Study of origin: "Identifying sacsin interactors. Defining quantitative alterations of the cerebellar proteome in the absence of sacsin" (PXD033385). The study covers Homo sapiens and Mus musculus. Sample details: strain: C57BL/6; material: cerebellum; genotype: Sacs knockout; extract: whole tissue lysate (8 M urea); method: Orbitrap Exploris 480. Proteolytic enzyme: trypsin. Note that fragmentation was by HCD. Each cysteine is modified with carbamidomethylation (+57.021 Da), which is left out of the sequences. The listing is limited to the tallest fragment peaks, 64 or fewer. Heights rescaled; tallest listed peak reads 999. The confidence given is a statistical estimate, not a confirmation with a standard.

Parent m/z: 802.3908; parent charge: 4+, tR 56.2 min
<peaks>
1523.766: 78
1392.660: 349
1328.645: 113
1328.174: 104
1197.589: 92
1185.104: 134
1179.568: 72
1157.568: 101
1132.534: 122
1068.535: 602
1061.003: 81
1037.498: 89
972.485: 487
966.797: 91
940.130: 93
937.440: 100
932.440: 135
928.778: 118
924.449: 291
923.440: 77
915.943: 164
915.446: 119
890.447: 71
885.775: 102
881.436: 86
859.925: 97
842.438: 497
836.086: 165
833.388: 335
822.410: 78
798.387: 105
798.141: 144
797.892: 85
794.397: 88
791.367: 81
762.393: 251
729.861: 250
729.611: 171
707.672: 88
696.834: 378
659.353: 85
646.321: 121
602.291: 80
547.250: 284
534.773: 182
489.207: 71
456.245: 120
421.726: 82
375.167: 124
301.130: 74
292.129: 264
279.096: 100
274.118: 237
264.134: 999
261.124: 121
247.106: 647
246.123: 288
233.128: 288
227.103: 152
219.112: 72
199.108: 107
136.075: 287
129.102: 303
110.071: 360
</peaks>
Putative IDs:
  QYPYNNLYLERGGDPTKEPEPVVHYDI	0.90
Monoisotopic mass: 3205.5356 Da
Precursor mass error: -0.5 ppm
Cleavages seen: 10 of 26
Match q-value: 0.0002
Source protein: NADH dehydrogenase [ubiquinone] 1 beta subcomplex subunit 8, mitochondrial (Ndufb8, Q9D6J5)
Measured neutral mass: 3205.534 Da
Residues whose order the peaks leave open: Q1-Y2, N5-L7, Y8-D14, P15-K17, P19-E20, P21-V22, H24-I27
Assignments:
<peaks>
1523.766: 78 "y13+"
1392.660: 349 "unassigned"
1328.645: 113 "unassigned"
1328.174: 104 "y23++"
1197.589: 92 "y10+"
1185.104: 134 "unassigned"
1179.568: 72 "y10-H2O+"
1157.568: 101 "y20++"
1132.534: 122 "unassigned"
1068.535: 602 "y9+"
1061.003: 81 "b18-H2O++"
1037.498: 89 "unassigned"
972.485: 487 "y25+++"
966.797: 91 "unassigned"
940.130: 93 "y24+++"
937.440: 100 "unassigned"
932.440: 135 "b16-H2O++"
928.778: 118 "unassigned"
924.449: 291 "unassigned"
923.440: 77 "unassigned"
915.943: 164 "unassigned"
915.446: 119 "unassigned"
890.447: 71 "unassigned"
885.775: 102 "y23+++"
881.436: 86 "unassigned"
859.925: 97 "unassigned"
842.438: 497 "y7+"
836.086: 165 "unassigned"
833.388: 335 "b14-H2O++"
822.410: 78 "unassigned"
798.387: 105 "prec-NH3++++ M+1"
798.141: 144 "prec-NH3++++"
797.892: 85 "prec-H2O++++"
794.397: 88 "unassigned"
791.367: 81 "unassigned"
762.393: 251 "y13++"
729.861: 250 "y25++++ M+1"
729.611: 171 "y25++++"
707.672: 88 "unassigned"
696.834: 378 "unassigned"
659.353: 85 "PEPVVH internal"
646.321: 121 "y5+"
602.291: 80 "PYNNL internal"
547.250: 284 "y4+"
534.773: 182 "y9++"
489.207: 71 "PYNN internal"
456.245: 120 "PTKE internal"
421.726: 82 "y7++"
375.167: 124 "PYN internal"
301.130: 74 "HY internal"
292.129: 264 "b2+"
279.096: 100 "YD internal"
274.118: 237 "b2-H2O+"
264.134: 999 "a2+"
261.124: 121 "YP internal"
247.106: 647 "unassigned"
246.123: 288 "unassigned"
233.128: 288 "YP-CO internal"
227.103: 152 "EP internal"
219.112: 72 "unassigned"
199.108: 107 "PT internal"
136.075: 287 "Y immonium"
129.102: 303 "unassigned"
110.071: 360 "H immonium"
</peaks>